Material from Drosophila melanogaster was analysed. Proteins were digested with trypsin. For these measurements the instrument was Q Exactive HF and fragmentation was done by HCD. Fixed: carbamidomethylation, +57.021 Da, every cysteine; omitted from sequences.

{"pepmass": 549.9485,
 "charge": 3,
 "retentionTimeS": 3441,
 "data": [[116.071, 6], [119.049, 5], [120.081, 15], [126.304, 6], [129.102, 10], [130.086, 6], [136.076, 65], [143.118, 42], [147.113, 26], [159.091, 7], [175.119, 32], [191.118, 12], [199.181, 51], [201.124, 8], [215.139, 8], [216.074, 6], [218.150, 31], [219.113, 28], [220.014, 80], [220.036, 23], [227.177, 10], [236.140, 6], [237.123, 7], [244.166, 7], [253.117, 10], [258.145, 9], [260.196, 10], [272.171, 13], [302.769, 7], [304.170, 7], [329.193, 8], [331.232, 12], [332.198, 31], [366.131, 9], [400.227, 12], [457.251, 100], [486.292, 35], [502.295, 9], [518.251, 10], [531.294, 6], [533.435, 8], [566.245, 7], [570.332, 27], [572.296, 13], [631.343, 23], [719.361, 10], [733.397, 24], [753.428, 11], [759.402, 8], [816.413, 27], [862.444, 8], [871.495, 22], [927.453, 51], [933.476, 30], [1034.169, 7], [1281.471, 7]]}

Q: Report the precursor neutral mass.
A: Applying (m/z − 1.00728) × 3 yields 1646.824 Da.

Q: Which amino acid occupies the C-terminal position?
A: Arginine, R.

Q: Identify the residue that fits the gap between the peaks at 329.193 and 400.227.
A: Gap: 71.034 | Match: alanine (A) | Residue mass: 71.037

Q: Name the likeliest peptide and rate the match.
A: VSEGQTIAEYIGAGPR, 99%

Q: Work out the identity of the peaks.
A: 457.251 (y5), 136.076 (imm(Y)), 175.119 (y1), 933.476 (y9), 570.332 (y6), 733.397 (y7), 272.171 (y2), 400.227 (y4), 329.193 (y3), 862.444 (y8)

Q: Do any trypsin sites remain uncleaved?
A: No, none.

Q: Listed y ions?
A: y1, y2, y3, y4, y5, y6, y7, y8 and y9.

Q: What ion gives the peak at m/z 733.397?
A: m/z 733.397 is identified as y7, representing the last 7 residues (YIGAGPR), charge 1+.

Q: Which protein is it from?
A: LP12095p (Pebp1, Q9VD01), residues 89 to 104.